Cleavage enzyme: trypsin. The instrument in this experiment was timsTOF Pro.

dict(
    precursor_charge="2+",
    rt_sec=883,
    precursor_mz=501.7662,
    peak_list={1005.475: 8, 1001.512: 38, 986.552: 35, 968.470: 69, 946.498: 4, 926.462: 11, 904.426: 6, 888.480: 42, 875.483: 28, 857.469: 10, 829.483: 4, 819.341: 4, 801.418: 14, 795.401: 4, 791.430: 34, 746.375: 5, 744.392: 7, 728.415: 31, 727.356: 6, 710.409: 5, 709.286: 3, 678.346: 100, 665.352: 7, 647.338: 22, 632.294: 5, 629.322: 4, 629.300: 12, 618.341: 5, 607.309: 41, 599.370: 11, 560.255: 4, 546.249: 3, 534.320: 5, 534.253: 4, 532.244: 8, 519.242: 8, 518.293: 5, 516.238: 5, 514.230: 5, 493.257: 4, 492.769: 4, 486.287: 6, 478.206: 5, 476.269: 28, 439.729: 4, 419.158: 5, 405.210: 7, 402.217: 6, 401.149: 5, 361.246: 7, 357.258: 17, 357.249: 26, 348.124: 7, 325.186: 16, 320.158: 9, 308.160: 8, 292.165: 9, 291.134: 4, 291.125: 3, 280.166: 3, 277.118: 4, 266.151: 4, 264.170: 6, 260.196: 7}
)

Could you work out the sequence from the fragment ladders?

The precursor appears at m/z 501.7662 with charge 2+; its neutral mass is 1001.518 Da.

y series, read from the C-terminus, starting from water plus a proton (19.018):
y2 260.196: +241.178 = a gap consistent with K + L/I
y3 361.246: +101.050 = T
y4 476.269: +115.023 = D
y5 607.309: +131.040 = M
y6 678.346: +71.037 = A
y7 791.430: +113.084 = L/I
y8 888.480: +97.050 = P
Whole peptide (MH+) minus the last y ion: 114.05 = N

Putting the steps together: NPLAMDT[241.178 Da]. This is not a full sequence. I and L are not distinguished.

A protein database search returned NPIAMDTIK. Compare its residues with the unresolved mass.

241.178 = IK (calculated 241.179)
Whole peptide: calculated 1001.522 Da, measured 1001.518.

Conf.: 0.99
Matched peaks: y2 at 260.196; y3 at 361.246; y4 at 476.269; y5 at 607.309; y6 at 678.346; y7 at 791.430; y8 at 888.480; b3 at 325.186; b3-NH3 at 308.160; prec-NH3++ at 493.257; int(AMDT) at 419.158